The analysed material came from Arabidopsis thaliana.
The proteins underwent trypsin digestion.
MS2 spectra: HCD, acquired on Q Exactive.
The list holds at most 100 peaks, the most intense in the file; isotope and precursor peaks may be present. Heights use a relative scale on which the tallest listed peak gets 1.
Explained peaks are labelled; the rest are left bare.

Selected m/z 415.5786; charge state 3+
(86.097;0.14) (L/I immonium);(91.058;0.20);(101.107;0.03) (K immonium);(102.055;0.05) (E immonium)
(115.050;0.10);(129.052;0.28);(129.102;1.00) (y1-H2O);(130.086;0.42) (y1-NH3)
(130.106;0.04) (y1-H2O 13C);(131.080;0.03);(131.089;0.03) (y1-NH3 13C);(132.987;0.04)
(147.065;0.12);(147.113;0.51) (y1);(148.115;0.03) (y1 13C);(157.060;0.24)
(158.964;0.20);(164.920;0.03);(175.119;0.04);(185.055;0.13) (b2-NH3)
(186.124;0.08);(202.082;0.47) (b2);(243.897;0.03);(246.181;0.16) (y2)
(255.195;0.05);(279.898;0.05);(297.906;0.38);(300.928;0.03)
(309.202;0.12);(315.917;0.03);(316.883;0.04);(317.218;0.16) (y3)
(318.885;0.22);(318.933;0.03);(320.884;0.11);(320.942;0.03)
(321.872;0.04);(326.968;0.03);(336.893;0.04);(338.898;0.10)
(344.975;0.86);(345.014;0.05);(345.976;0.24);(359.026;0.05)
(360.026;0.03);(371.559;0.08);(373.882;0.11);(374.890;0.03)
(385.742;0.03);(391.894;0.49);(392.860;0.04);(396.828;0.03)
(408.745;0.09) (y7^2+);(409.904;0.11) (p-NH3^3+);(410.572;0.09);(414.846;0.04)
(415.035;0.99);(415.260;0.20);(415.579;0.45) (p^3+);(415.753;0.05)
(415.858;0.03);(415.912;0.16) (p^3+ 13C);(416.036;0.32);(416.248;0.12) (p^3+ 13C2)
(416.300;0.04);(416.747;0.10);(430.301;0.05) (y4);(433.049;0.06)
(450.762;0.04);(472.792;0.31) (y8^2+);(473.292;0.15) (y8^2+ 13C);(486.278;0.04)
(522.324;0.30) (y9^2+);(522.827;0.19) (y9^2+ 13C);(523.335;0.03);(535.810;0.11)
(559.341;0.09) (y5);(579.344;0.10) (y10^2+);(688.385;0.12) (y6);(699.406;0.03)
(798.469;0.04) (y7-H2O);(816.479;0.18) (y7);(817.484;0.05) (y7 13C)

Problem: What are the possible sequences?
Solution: SNVKKEELAVK
How sure: high

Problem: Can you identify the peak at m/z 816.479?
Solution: m/z 816.479 is assigned as y7, that is, the last 7 residues (KEELAVK), charge 1+.